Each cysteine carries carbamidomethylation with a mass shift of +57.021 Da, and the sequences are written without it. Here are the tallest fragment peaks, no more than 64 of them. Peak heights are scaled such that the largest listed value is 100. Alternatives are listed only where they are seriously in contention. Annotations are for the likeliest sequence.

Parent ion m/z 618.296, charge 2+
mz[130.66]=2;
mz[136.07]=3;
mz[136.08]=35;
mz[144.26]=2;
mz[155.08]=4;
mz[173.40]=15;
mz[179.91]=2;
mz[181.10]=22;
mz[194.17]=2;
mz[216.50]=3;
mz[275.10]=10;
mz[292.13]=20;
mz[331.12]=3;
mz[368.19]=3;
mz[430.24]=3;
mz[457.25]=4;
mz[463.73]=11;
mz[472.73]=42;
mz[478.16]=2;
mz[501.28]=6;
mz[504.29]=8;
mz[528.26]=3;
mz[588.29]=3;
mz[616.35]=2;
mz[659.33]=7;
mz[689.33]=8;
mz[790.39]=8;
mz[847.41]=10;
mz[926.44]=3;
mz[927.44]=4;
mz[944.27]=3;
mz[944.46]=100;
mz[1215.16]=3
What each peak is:
| m/z | ion |
|---|---|
| 944.46 | y10+ |
| 472.73 | y10++ |
| 136.08 | Imm-Y |
| 292.13 | b2+ |
| 463.73 | y10-H2O++ |
| 275.10 | b2-NH3+ |
| 847.41 | y9+ |
| 689.33 | y7+ |
| 790.39 | y8+ |
| 501.28 | y5+ |
| 155.08 | internal PG |
| 927.44 | y10-NH3+ |
| 430.24 | y4+ |
| 926.44 | y10-H2O+ |
Match: YQPGTGMASAPR (confidence 0.99)
Modified residues: none
Chemical formula: C52H82N16O17S
Matched intensity: 74%
Protein's organism: Ferrimicrobium acidiphilum
Neutral mass: 1234.577 Da
Residues the ladder does not order: Y1-Q2, G6-M7, S9-R12
Likely interfering peptide: SENM(ox)VAMPQGR, 2+, precursor 618.28. Ions: b3+ 331.12, y4+ 457.25, b4+ 478.16, y5+ 588.29, y6+ 659.33

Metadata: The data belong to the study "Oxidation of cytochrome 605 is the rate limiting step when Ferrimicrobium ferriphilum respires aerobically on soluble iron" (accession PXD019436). Sample: Ferrimicrobium acidiphilum DSM 19497. The sample: run type: fraction series; strain: DSM 19497; material: cells; fraction: basic reverse phase fraction 05. The digestion used trypsin. Recorded with HCD fragmentation (instrument: Orbitrap Fusion).